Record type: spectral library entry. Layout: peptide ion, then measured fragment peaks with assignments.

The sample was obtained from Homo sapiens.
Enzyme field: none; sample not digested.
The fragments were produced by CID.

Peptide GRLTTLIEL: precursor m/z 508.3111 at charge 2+
<peaks>
1. (197.129,64) "int(LT-H2O)"
2. (215.139,17) "int(LT)"
3. (225.124,15)
4. (233.150,14)
5. (243.134,395) "y2-H2O"
6. (261.145,170) "y2"
7. (291.130,36)
8. (328.223,28) "int(TLI)"
9. (347.193,13)
10. (351.167,20)
11. (364.245,18)
12. (369.237,14) "b7-H2O++"
13. (374.229,85) "y3"
14. (378.243,70) "b7++"
15. (386.222,34)
16. (392.727,26)
17. (404.215,22)
18. (424.754,100)
19. (428.261,35) "b4"
20. (428.767,124)
21. (433.215,18)
22. (433.759,149) "b8-H2O++"
23. (442.220,26)
24. (442.263,30)
25. (442.727,17)
26. (442.764,762) "b8++"
27. (443.211,106)
28. (475.252,14)
29. (475.759,17)
30. (481.296,42)
31. (485.310,66)
32. (486.696,24)
33. (487.313,21) "y4"
34. (489.758,14)
35. (490.305,53)
36. (499.264,31)
37. (499.307,118) "precursor-H2O++"
38. (516.304,16)
39. (520.243,16)
40. (529.311,33) "b5"
41. (541.300,19)
42. (571.350,14)
43. (572.348,20)
44. (588.361,20) "y5"
45. (612.337,21)
46. (642.395,180) "b6"
47. (647.342,19)
48. (669.322,16)
49. (670.384,14)
50. (683.356,27)
51. (686.393,20)
52. (687.395,39)
53. (725.420,56)
54. (753.428,13)
55. (755.479,999) "b7"
56. (771.438,83)
57. (782.385,28)
58. (786.346,22)
59. (830.498,13)
60. (883.428,14)
61. (883.518,52)
62. (884.441,15)
63. (884.522,431) "b8"
64. (885.428,17)
</peaks>
How sure: 99%